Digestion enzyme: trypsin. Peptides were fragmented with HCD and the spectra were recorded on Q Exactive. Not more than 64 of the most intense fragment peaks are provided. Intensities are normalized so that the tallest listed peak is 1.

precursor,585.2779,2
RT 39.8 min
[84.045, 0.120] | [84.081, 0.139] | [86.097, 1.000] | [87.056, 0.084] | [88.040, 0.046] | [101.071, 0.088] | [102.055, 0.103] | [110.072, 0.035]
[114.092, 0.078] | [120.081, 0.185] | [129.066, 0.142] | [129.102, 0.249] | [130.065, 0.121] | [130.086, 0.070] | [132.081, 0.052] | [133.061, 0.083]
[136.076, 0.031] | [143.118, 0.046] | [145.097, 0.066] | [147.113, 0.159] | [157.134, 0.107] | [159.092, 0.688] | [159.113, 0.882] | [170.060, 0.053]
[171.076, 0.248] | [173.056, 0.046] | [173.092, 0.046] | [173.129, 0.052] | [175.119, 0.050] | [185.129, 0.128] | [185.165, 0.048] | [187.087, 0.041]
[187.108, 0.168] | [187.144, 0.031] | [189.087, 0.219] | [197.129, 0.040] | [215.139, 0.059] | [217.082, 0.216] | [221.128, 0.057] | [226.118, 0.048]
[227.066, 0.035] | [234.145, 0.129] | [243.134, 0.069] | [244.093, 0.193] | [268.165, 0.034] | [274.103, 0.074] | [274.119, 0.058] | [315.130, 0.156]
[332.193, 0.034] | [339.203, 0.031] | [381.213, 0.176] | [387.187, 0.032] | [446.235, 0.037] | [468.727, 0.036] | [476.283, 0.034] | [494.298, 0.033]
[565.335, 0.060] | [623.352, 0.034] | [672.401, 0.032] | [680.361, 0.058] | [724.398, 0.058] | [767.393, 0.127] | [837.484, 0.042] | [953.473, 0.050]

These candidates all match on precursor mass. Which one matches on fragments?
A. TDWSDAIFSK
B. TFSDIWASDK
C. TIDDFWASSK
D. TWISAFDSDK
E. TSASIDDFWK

Best fit: A
How many b and y ions match? 9 for A, 1 for B, 3 for C, 1 for D and 2 for E.

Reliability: confident, 99%
Fragment assignments:
ion	m/z
imm(K-NH3)	84.081
imm(L/I)	86.097
imm(D)	88.040
imm(F)	120.081
y1-H2O	129.102
y1-NH3	130.086
y1	147.113
AI-CO internal	157.134
imm(W)	159.092
AI internal	185.129
a2	189.087
b2	217.082
y2	234.145
SDA internal	274.103
WS internal	274.119
y3	381.213
SDAI internal	387.187
y8-NH3^2	468.727
y4-H2O	476.283
y4	494.298
y5	565.335
y6	680.361
y7	767.393
y8	953.473